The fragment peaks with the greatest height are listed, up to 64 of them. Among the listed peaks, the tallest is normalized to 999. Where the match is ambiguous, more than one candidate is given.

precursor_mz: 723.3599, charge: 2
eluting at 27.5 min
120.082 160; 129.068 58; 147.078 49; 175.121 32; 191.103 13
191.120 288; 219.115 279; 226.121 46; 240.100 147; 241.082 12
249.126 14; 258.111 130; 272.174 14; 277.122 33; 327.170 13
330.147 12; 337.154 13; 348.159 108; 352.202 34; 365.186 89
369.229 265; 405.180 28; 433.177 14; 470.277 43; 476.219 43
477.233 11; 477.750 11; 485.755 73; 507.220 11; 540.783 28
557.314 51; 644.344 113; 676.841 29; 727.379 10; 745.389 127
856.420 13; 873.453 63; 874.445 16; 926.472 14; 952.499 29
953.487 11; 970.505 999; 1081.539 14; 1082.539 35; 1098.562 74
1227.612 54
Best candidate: AFEQPQTSSTPPR
Match confidence: very strong, 99%
Mods: none
Elemental formula: C62H96N18O22
Precursor mass error: +7.3 ppm
Taxon: Homo sapiens
Stretches of unproven order: A1-F2
Fragment ions:
175.121,y1
272.174,y2
369.229,y3
470.277,y4
557.314,y5
644.344,y6
745.389,y7
873.453,y8
970.505,y9
485.755,y9^2
1098.562,y10
1227.612,y11
219.115,b2
348.159,b3
476.219,b4
352.202,y3-17
727.379,y7-18
856.420,y8-17
952.499,y9-18
953.487,y9-17
1081.539,y10-17
540.783,y10-18^2
330.147,b3-18
191.120,a2
226.121,internal QP
240.100,internal EQ-18
249.126,internal FE-28
258.111,internal EQ
277.122,internal FE
327.170,internal PQT
405.180,internal FEQ
120.082,immonium F

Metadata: The sample is from Homo sapiens. Peptides were fragmented with HCD.